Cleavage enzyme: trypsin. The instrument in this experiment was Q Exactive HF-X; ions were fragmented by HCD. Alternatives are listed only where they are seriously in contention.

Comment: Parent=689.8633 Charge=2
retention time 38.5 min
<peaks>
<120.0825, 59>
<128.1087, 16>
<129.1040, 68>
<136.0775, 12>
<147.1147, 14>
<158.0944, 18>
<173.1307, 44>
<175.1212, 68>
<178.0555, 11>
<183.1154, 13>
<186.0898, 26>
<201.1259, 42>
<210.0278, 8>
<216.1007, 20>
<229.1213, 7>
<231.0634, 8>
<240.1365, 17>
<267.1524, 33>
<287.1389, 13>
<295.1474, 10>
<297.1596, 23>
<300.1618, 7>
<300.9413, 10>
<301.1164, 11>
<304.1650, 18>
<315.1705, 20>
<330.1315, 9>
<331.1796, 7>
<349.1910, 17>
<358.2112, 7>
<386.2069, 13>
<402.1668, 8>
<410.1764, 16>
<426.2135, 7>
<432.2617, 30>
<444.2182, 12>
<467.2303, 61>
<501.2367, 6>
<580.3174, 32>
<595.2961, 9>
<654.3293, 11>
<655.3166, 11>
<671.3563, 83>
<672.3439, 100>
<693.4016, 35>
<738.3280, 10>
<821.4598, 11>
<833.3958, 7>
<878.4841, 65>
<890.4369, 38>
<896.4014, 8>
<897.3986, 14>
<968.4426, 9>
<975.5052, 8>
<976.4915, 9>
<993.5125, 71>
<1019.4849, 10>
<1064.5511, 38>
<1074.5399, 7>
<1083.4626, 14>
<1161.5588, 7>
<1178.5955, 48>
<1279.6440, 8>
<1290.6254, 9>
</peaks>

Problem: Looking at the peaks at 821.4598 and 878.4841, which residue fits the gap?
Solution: Spacing 57.0243 -> glycine (G), residue mass 57.0215.

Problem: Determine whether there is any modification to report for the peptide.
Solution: Nope.

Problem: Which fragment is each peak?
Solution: 175.1212 [y1] | 304.1650 [y2] | 467.2303 [y3] | 580.3174 [y4] | 693.4016 [y5] | 821.4598 [y6] | 878.4841 [y7] | 993.5125 [y8] | 1064.5511 [y9] | 1178.5955 [y10] | 1279.6440 [y11] | 201.1259 [b2] | 315.1705 [b3] | 386.2069 [b4] | 501.2367 [b5] | 158.0944 [y1-NH3] | 287.1389 [y2-NH3] | 975.5052 [y8-H2O] | 976.4915 [y8-NH3] | 1161.5588 [y10-NH3] | 183.1154 [b2-H2O] | 297.1596 [b3-H2O] | 173.1307 [a2] | 358.2112 [a4] | 186.0898 [int. NA] | 216.1007 [int. TN] | 301.1164 [int. NAD] | 402.1668 [int. TNAD] | 136.0775 [Imm-Y]

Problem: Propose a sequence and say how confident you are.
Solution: {"VTNADGQLIYER": "99%"}

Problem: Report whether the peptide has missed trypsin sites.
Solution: None present.